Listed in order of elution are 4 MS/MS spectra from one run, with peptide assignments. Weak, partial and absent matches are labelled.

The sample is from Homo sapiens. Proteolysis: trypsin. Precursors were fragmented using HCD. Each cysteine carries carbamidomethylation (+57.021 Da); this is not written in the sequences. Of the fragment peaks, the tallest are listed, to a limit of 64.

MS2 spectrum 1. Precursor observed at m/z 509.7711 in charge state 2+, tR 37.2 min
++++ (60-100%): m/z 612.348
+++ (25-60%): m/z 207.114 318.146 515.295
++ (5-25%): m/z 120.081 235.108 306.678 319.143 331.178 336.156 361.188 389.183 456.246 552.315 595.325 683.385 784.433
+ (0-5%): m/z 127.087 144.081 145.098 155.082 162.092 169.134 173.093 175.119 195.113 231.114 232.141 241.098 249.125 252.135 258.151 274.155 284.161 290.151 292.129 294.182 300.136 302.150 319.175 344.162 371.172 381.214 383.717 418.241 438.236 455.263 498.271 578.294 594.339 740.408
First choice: SFTAPPVSGR (confidence 0.99)
Chemical formula: C45H71N13O14; Precursor mass error: +3.2 ppm; Matched intensity: 86%; Organism: Homo sapiens
Assignments: 120.081 imm(F), 145.098 int(TA-CO), 155.082 int(TA-H2O), 173.093 int(TA), 175.119 y1, 195.113 int(PP), 207.114 a2, 231.114 int(FT-H2O), 232.141 y2, 235.108 b2, 249.125 int(FT), 258.151 y5++, 284.161 int(PVS), 294.182 int(PPV), 302.150 y3-NH3, 306.678 y6++, 318.146 b3-H2O, 319.175 y3, 336.156 b3, 381.214 int(PPVS), 383.717 y8-H2O++, 389.183 b4-H2O, 418.241 y4, 438.236 int(PPVSG), 498.271 y5-NH3, 515.295 y5, 594.339 y6-H2O, 595.325 y6-NH3, 612.348 y6, 683.385 y7, 784.433 y8

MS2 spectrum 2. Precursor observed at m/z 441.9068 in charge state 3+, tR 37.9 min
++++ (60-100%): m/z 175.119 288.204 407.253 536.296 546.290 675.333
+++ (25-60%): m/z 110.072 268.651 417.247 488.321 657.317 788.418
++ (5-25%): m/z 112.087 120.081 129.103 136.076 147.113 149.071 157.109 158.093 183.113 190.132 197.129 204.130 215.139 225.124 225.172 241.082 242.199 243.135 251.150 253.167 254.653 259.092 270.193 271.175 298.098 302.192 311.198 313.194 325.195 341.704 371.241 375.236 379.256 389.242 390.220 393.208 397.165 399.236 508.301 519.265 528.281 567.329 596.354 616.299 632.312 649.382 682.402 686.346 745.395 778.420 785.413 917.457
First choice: RLHELEEQ[Deamidated]LR (confidence 0.99)
Chemical formula: C56H94N18O19; Precursor mass error: +3.2 ppm; Matched intensity: 73%; Organism: Homo sapiens
Assignments: 110.072 imm(H), 112.087 imm(R-NH3), 157.109 y1-H2O, 158.093 y1-NH3, 175.119 y1, 204.130 b3++, 215.139 int(EL-CO), 225.124 int(EL-H2O), 241.082 int(EE-H2O), 242.199 a2, 243.135 int(EL), 251.150 int(LH), 253.167 b2-NH3, 259.092 int(EE), 268.651 b4++, 270.193 b2, 271.175 y2-NH3, 288.204 y2, 325.195 b5++, 379.256 a3, 389.242 b3-H2O, 399.236 y3-H2O, 407.253 b3, 417.247 y3, 508.301 a4, 519.265 b4-NH3, 528.281 y4-H2O, 536.296 b4, 546.290 y4, 649.382 b5, 657.317 y5-H2O, 675.333 y5, 778.420 b6, 788.418 y6, 917.457 y7

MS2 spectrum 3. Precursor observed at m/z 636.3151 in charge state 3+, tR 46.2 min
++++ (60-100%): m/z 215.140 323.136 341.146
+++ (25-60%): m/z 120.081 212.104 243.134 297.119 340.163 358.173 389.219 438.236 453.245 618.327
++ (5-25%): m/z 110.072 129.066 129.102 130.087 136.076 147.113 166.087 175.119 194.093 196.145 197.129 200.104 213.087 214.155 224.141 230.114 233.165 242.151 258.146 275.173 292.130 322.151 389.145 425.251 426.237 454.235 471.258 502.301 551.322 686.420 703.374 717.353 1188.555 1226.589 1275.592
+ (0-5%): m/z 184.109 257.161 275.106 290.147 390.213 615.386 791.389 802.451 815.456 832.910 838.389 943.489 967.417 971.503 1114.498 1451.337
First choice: IEFLQSHENQEIYQK isolated at M+1 (confidence 0.70); alternatively IEFLQ[Deamidated]SHENQEIYQK (confidence 0.20)
Either deamidation, or the instrument picked a heavier isotope.
Assignments (top candidate): 110.072 imm(H), 120.081 imm(F), 129.102 y1-H2O, 130.087 y1-NH3, 136.076 imm(Y), 147.113 y1, 215.140 a2, 243.134 b2, 257.161 y2-H2O, 258.146 y2-NH3, 275.173 y2, 389.219 int(FLQ), 438.236 y3, 551.322 y4, 791.389 y6-NH3, 1188.555 y9, 1226.589 b10, 1275.592 y10

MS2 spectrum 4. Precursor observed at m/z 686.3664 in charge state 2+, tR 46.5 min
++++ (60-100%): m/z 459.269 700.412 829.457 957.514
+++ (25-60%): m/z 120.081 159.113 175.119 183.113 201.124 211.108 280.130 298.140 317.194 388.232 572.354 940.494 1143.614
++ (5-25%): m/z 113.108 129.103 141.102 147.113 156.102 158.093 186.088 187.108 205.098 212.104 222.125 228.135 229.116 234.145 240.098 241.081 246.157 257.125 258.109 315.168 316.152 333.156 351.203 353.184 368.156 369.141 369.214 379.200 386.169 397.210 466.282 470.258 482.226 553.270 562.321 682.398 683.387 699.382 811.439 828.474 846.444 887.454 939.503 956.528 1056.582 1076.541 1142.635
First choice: EVSVQQ[Deamidated]QIAAAAR (confidence 0.85); alternatively EVSVQ[Deamidated]QQIAAAAR (confidence 0.15)
The peaks do not settle the modification site.
Chemical formula: C57H98N18O21; Precursor mass error: +2.1 ppm; Matched intensity: 65%; Organism: Homo sapiens
Assignments (top candidate): 158.093 y1-NH3, 159.113 int(VS-CO), 175.119 y1, 187.108 int(VS), 201.124 a2, 211.108 b2-H2O, 228.135 int(VQ), 229.116 b2, 246.157 y2, 258.109 int(QQ[Deamidated]), 298.140 b3-H2O, 315.168 int(SVQ), 316.152 b3, 317.194 y3, 386.169 int(QQ[Deamidated]Q), 388.232 y4, 397.210 b4-H2O, 459.269 y5, 572.354 y6, 683.387 y7-NH3, 700.412 y7, 829.457 y8, 940.494 y9-NH3, 957.514 y9, 1056.582 y10, 1143.614 y11